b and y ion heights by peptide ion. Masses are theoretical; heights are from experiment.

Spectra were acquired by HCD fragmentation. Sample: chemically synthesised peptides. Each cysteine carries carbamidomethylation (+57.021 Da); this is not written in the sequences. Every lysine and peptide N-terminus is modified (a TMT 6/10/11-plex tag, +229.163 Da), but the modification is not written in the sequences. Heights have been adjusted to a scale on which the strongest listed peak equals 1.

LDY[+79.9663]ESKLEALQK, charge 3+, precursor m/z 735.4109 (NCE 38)
343.254, 0.35 [b(1)]
376.276, 1.00 [y(1)]
458.281, 0.49 [b(2)]
504.334, 0.43 [y(2)]
617.418, 0.29 [y(3)]
637.825, 0.28 [b(6)(2+)]
644.424, 0.09 [y(7)(2+)]
687.940, 0.19 [y(8)(2+)]
688.456, 0.66 [y(4)]
694.367, 0.28 [b(7)(2+)]
752.461, 0.07 [y(9)(2+)]
758.889, 0.48 [b(8)(2+)]
794.407, 0.25 [b(9)(2+)]
817.498, 0.25 [y(5)]
830.353, 0.13 [b(4)]
850.949, 0.16 [b(10)(2+)]
873.976, 0.29 [y(10)(2+)]
914.979, 0.18 [b(11)(2+)]
930.582, 0.17 [y(6)]
931.489, 0.23 [y(11)(2+)]

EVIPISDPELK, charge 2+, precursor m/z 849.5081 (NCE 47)
359.213, 1.00 [b(1)]
376.276, 0.15 [y(1)]
458.281, 0.38 [b(2)]
489.360, 0.08 [y(2)]
571.365, 0.08 [b(3)]
618.402, 0.01 [y(3)]
715.455, 0.11 [y(4)]

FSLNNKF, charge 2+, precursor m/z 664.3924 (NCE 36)
377.239, 0.74 [b(1)]
464.271, 0.69 [b(2)]
523.344, 0.46 [y(2)]
577.355, 0.35 [b(3)]
581.853, 0.38 [b(6)(2+)]
637.387, 0.40 [y(3)]
691.398, 0.42 [b(4)]
751.430, 0.60 [y(4)]
805.441, 0.38 [b(5)]
864.514, 0.36 [y(5)]
951.546, 1.00 [y(6)]

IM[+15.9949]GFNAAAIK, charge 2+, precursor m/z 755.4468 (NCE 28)
343.254, 0.74 [b(1)]
376.276, 1.00 [y(1)]
489.360, 0.42 [y(2)]
490.290, 0.15 [b(2)]
547.311, 0.05 [b(3)]
560.397, 0.43 [y(3)]
631.434, 0.36 [y(4)]
694.380, 0.07 [b(4)]
702.471, 0.27 [y(5)]
808.422, 0.12 [b(5)]
816.514, 0.29 [y(6)]
879.460, 0.13 [b(6)]
950.497, 0.15 [b(7)]
963.582, 0.11 [y(7)]
1020.604, 0.36 [y(8)]
1021.534, 0.26 [b(8)]
1134.618, 0.16 [b(9)]
1167.639, 0.14 [y(9)]

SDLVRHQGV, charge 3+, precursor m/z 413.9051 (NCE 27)
118.086, 0.11 [y(1)]
175.108, 0.13 [y(2)]
298.667, 0.01 [y(5)(2+)]
303.166, 0.06 [y(3)]
400.745, 0.34 [b(5)(2+)]
404.743, 0.21 [y(7)(2+)]
432.229, 0.40 [b(2)]
440.225, 0.03 [y(4)]
469.274, 1.00 [b(6)(2+)]
533.304, 0.32 [b(7)(2+)]
545.313, 0.16 [b(3)]
561.815, 0.40 [b(8)(2+)]
596.326, 0.10 [y(5)]
695.395, 0.03 [y(6)]
800.483, 0.05 [b(5)]

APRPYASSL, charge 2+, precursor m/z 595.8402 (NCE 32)
132.102, 0.19 [y(1)]
219.134, 0.62 [y(2)]
301.207, 1.00 [b(1)]
306.166, 0.12 [y(3)]
407.742, 0.11 [b(5)(2+)]
443.261, 0.22 [b(6)(2+)]
486.777, 0.28 [b(7)(2+)]
530.293, 0.80 [b(8)(2+)]
554.361, 0.25 [b(3)]
637.319, 0.27 [y(6)]
885.514, 0.09 [b(6)]
890.473, 0.72 [y(8)]
972.546, 0.10 [b(7)]

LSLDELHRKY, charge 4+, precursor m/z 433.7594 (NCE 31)
182.081, 0.01 [y(1)]
278.171, 0.05 [y(4)(3+)]
315.866, 0.03 [y(5)(3+)]
343.254, 0.22 [b(1)]
348.224, 0.09 [y(3)(2+)]
397.222, 0.04 [y(7)(3+)]
416.753, 0.44 [y(4)(2+)]
430.286, 0.82 [b(2)]
473.295, 0.39 [y(5)(2+)]
537.817, 0.54 [y(6)(2+)]
539.339, 0.07 [y(2)]
543.370, 0.17 [b(3)]
595.330, 1.00 [y(7)(2+)]
651.872, 0.06 [y(8)(2+)]
658.397, 0.30 [b(4)]
695.388, 0.03 [y(9)(2+)]
787.440, 0.15 [b(5)]
900.524, 0.02 [b(6)]

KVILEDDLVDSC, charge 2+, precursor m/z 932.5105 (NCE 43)
179.048, 0.47 [y(1)]
266.081, 0.18 [y(2)]
381.107, 0.01 [y(3)]
578.871, 0.29 [b(6)(2+)]
587.428, 0.27 [b(1)]
636.384, 1.00 [b(7)(2+)]
686.497, 0.15 [b(2)]
692.926, 0.03 [b(8)(2+)]
799.581, 0.11 [b(3)]
912.665, 0.04 [b(4)]
1041.707, 0.02 [b(5)]
1156.734, 0.03 [b(6)]
1271.761, 0.11 [b(7)]

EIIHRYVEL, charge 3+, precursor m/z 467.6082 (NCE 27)
132.102, 0.22 [y(1)]
261.145, 0.02 [y(2)]
359.213, 0.05 [b(1)]
360.213, 0.01 [y(3)]
361.724, 0.03 [b(4)(2+)]
408.722, 0.08 [y(6)(2+)]
439.774, 0.11 [b(5)(2+)]
465.264, 0.01 [y(7)(2+)]
472.297, 0.20 [b(2)]
521.306, 0.14 [b(6)(2+)]
521.806, 0.07 [y(8)(2+)]
570.840, 0.42 [b(7)(2+)]
585.381, 0.11 [b(3)]
635.361, 1.00 [b(8)(2+)]
679.377, 0.07 [y(5)]
816.436, 0.08 [y(6)]

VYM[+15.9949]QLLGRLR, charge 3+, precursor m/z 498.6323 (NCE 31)
175.119, 1.00 [y(1)]
251.166, 0.08 [y(4)(2+)]
288.203, 0.16 [y(2)]
307.708, 0.24 [y(5)(2+)]
329.239, 0.46 [b(1)]
364.250, 0.14 [y(6)(2+)]
428.280, 0.19 [y(7)(2+)]
444.304, 0.03 [y(3)]
492.302, 0.81 [b(2)]
501.326, 0.56 [y(4)]
501.797, 0.06 [y(8)(2+)]
583.329, 0.11 [y(9)(2+)]
603.847, 0.40 [b(8)(2+)]
614.410, 0.76 [y(5)]
639.337, 0.51 [b(3)]
660.389, 0.19 [b(9)(2+)]
727.494, 0.17 [y(6)]
767.396, 0.76 [b(4)]
855.552, 0.03 [y(7)]
880.480, 0.21 [b(5)]

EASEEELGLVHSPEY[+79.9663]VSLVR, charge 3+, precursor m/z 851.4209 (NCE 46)
175.119, 0.51 [y(1)]
274.187, 0.11 [y(2)]
359.213, 0.39 [b(1)]
387.271, 0.07 [y(3)]
430.250, 0.26 [b(2)]
474.303, 0.12 [y(4)]
517.282, 0.31 [b(3)]
521.752, 0.03 [y(8)(2+)]
573.372, 0.08 [y(5)]
646.325, 0.57 [b(4)]
775.367, 0.71 [b(5)]
816.402, 0.08 [y(6)]
904.410, 1.00 [b(6)]
945.444, 0.03 [y(7)]
1017.494, 0.25 [b(7)]
1018.490, 0.09 [y(17)(2+)]
1042.497, 0.26 [y(8)]
1074.515, 0.63 [b(8)]
1129.529, 0.10 [y(9)]
1187.599, 0.10 [b(9)]
1286.668, 0.03 [b(10)]

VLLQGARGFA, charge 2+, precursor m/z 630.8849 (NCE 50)
237.123, 0.09 [y(2)]
294.145, 0.03 [y(3)]
329.239, 1.00 [b(1)]
442.323, 0.93 [b(2)]
450.246, 0.07 [y(4)]
484.316, 0.02 [b(7)(2+)]
521.283, 0.04 [y(5)]
555.407, 0.39 [b(3)]
578.305, 0.07 [y(6)]
683.465, 0.13 [b(4)]
706.363, 0.03 [y(7)]
740.487, 0.14 [b(5)]
811.524, 0.04 [b(6)]
819.447, 0.05 [y(8)]
932.531, 0.05 [y(9)]

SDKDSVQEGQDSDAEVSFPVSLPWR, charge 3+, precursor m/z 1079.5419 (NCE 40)
175.119, 0.50 [y(1)]
317.202, 0.12 [b(1)]
432.229, 0.57 [b(2)]
452.761, 1.00 [b(4)(2+)]
458.251, 0.61 [y(3)]
496.277, 0.45 [b(5)(2+)]
545.811, 0.25 [b(6)(2+)]
571.335, 0.17 [y(4)]
609.840, 0.78 [b(7)(2+)]
658.367, 0.36 [y(5)]
674.361, 0.40 [b(8)(2+)]
702.872, 0.26 [b(9)(2+)]
757.436, 0.15 [y(6)]
766.901, 0.17 [b(10)(2+)]
824.415, 0.53 [b(11)(2+)]
854.488, 0.90 [y(7)]
867.931, 0.11 [b(12)(2+)]
904.514, 0.33 [b(4)]
916.944, 0.21 [y(16)(2+)]
925.444, 0.71 [b(13)(2+)]
960.963, 0.19 [b(14)(2+)]
991.546, 0.20 [b(5)]
1001.557, 0.24 [y(8)]
1025.484, 0.26 [b(15)(2+)]
1075.018, 0.12 [b(16)(2+)]
1088.589, 0.81 [y(9)]
1090.615, 0.24 [b(6)]
1187.657, 0.59 [y(10)]
1218.673, 0.15 [b(7)]
1316.700, 0.26 [y(11)]
1387.737, 0.44 [y(12)]
1589.796, 0.20 [y(14)]

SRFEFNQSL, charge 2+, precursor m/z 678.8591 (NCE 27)
132.102, 0.06 [y(1)]
219.134, 0.22 [y(2)]
317.202, 0.02 [b(1)]
347.193, 0.05 [y(3)]
375.211, 0.16 [b(4)(2+)]
448.745, 0.04 [b(5)(2+)]
461.235, 0.03 [y(4)]
473.303, 0.06 [b(2)]
505.766, 0.19 [b(6)(2+)]
569.796, 0.84 [b(7)(2+)]
608.304, 0.03 [y(5)]
613.312, 1.00 [b(8)(2+)]
620.372, 0.03 [b(3)]
749.414, 0.07 [b(4)]
896.483, 0.05 [b(5)]
1010.526, 0.08 [b(6)]
1138.584, 0.07 [b(7)]